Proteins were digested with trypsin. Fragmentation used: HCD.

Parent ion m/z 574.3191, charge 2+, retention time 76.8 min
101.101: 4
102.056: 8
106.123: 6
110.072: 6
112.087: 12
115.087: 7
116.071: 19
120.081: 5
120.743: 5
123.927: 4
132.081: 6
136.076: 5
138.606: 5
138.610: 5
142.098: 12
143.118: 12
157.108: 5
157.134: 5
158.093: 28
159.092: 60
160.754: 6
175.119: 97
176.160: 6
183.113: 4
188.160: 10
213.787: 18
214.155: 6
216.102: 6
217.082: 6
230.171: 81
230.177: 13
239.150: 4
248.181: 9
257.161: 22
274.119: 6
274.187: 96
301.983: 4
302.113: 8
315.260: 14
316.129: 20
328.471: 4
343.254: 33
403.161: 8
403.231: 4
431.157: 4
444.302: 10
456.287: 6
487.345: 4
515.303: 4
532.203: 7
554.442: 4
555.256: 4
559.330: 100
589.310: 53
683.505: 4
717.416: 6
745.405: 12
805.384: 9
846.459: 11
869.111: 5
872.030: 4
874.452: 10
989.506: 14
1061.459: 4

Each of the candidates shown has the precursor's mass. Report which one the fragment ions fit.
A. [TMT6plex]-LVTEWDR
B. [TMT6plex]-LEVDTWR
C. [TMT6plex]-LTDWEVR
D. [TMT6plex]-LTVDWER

C fits best. A count of matched b and y ions gives 3 for A, 3 for B, 10 for C and 4 for D.

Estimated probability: 99%
Annotated peaks: y1 = 175.119; y2 = 274.187; y3 = 403.231; y4 = 589.310; y6 = 805.384; b1 = 343.254; b2 = 444.302; b3 = 559.330; b4 = 745.405; b5 = 874.452; y1-H2O = 157.108; y1-NH3 = 158.093; y2-NH3 = 257.161; a1 = 315.260; a4 = 717.416; a5 = 846.459; int(TD) = 217.082; int(DW-CO) = 274.119; int(DW) = 302.113; int(WE) = 316.129; int(TDW) = 403.161; int(DWE) = 431.157; int(TDWE) = 532.203; E immonium = 102.056; R-NH3 immonium = 112.087; W immonium = 159.092; whole tag = 230.171